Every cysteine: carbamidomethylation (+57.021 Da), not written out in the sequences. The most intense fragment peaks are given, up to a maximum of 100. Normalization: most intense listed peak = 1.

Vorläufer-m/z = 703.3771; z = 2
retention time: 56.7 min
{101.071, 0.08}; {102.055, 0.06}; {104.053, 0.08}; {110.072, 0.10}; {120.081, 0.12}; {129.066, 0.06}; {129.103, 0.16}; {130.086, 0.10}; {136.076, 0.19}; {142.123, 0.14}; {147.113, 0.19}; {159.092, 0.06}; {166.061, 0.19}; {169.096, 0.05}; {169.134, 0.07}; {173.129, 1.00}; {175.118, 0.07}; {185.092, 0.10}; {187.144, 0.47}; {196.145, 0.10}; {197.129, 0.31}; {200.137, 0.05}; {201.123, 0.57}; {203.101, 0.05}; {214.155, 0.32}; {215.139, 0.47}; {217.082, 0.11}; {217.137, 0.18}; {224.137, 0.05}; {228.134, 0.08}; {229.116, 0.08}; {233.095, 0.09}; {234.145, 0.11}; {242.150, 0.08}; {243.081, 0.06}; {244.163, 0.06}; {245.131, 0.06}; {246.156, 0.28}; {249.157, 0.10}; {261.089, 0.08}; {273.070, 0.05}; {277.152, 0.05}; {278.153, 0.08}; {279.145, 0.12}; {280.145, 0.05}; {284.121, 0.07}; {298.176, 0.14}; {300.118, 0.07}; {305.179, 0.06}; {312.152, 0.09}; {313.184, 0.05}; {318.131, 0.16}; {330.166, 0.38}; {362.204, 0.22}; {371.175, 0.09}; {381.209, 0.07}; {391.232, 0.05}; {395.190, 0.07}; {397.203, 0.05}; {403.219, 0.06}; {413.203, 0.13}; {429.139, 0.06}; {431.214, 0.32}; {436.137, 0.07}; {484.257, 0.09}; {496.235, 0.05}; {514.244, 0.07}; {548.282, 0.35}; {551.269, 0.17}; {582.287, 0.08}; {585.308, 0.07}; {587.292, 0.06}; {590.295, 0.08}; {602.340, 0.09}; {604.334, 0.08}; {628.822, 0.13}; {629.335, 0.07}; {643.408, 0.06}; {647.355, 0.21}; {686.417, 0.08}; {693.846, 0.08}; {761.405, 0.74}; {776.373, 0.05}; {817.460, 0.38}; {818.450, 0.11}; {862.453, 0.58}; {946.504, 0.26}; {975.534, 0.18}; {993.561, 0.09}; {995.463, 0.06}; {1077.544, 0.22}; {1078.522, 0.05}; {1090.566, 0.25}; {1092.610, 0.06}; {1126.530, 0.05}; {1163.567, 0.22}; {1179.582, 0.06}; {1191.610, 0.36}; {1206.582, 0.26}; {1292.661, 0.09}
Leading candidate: ITTDITPICLMK
ID confidence: 99%
PTMs: only the fixed ones | Formula: C61H108N14O19S2 | Theoretical neutral mass: 1404.7357 Da | Error: +2.8 ppm | Matched intensity: 36% | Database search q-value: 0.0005 | Observed mass: 1404.740 Da | Residues whose order the peaks leave open: P7-I8, C9-L10
Fragment ions: 104.053 imm(M), 129.103 y_1-18, 130.086 y_1-17, 147.113 y_1, 187.144 a_2, 197.129 b_2-18, 215.139 b_2, 278.153 y_2, 298.176 b_3-18, 300.118 int TTD-18, 318.131 int TTD, 371.175 int PIC, 381.209 y_6^2+, 403.219 a_4, 413.203 b_4-18, 431.214 b_4, 484.257 int PICL, 551.269 y_4, 761.405 y_6, 862.453 y_7, 975.534 y_8, 1090.566 y_9, 1191.610 y_10, 1292.661 y_11
Looks chimeric with: SIEMEGLVWGASK, charge 2, m/z 703.85; its peaks: 201.123 b_2, 234.145 y_2, 330.166 b_3, 362.204 y_4, 548.282 y_5, 647.355 y_6, 817.460 y_8, 946.504 y_9, 1077.544 y_10, 1206.582 y_11

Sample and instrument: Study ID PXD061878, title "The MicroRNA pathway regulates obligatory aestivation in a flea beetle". This sample is of Psylliodes chrysocephalus origin. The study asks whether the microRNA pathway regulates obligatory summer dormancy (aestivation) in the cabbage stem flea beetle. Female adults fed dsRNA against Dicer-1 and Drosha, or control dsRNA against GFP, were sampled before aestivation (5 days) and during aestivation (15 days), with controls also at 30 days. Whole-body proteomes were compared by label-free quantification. Conditions of this sample: material: whole body, adult females (pool of 4). Protease used: trypsin. Mass spectrometer: Q Exactive. Fragmentation method: HCD.